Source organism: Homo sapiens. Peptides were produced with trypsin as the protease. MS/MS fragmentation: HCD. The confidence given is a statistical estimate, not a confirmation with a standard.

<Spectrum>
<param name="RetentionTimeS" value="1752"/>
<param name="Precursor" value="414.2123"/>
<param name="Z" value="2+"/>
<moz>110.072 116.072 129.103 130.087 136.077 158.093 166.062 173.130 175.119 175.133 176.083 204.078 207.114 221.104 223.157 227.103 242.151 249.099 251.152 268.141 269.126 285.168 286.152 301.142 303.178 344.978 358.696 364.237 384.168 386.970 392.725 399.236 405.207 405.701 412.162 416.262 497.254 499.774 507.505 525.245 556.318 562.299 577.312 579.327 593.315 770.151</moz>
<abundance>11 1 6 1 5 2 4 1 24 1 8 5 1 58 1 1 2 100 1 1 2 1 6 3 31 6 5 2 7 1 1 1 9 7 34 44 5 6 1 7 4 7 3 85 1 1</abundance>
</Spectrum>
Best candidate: (pyro)-QHYLQR - 99%
Mods: cyclisation to pyroglutamate on the N-terminus; Chemical formula: C37H54N12O10; Precursor mass error: +1.8 ppm; From protein: RNA polymerase II-associated protein 1 (RPAP1, Q9BWH6); Protein's organism: Homo sapiens; Order taken from the database: none
Annotation:
110.07	immonium H
136.08	immonium Y
158.09	y1-NH3
175.12	y1
221.10	a2
242.15	internal LQ
249.10	b2
285.17	y2-H2O
286.15	y2-NH3
303.18	y2
358.70	y5++
384.17	a3
399.24	y3-NH3
405.21	prec-H2O++
405.70	prec-NH3++
412.16	b3
416.26	y3
497.25	a4
525.25	b4
562.30	y4-NH3
579.33	y4